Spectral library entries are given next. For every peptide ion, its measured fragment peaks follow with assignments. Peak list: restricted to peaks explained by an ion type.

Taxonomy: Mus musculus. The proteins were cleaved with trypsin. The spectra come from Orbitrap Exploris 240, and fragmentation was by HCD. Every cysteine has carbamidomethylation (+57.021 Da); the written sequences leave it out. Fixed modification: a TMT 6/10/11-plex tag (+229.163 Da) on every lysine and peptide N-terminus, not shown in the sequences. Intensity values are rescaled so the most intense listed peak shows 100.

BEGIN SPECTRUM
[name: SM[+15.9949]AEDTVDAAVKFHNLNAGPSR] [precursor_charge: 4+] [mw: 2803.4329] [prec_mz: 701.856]
110.070(100) [imm. H]
120.079(16) [imm. F]
175.116(27) [y1]
199.068(12) [internal DT-H2O]
217.079(20) [internal DT]
230.166(75) [intact tag]
258.105(13) [internal DAA]
316.144(13) [internal DTV]
342.172(14) [y3-NH3]
399.192(13) [y4-NH3]
416.219(26) [y4]
464.230(22) [b2]
471.271(14) [b3-CH4SO]
487.253(22) [y5]
505.324(18) [internal KF]
528.362(16) [internal AVK]
535.267(28) [b3]
599.398(13) [internal AAVK]
600.309(26) [b4-CH4SO]
601.298(29) [y6]
664.308(32) [b4]
714.377(35) [y7]
715.334(48) [b5-CH4SO]
735.400(34) [y11 2+]
779.330(55) [b5]
816.384(23) [b6-CH4SO]
820.449(18) [y13 2+]
828.418(69) [y8]
846.938(22) [b12 2+]
855.971(19) [y14 2+]
862.367(24) [b6-H2O]
880.378(51) [b6]
913.480(38) [y15 2+]
913.984(63) [y15 2+ isotope]
965.477(27) [y9]
1112.542(20) [y10]
END SPECTRUM
Certainty: almost certain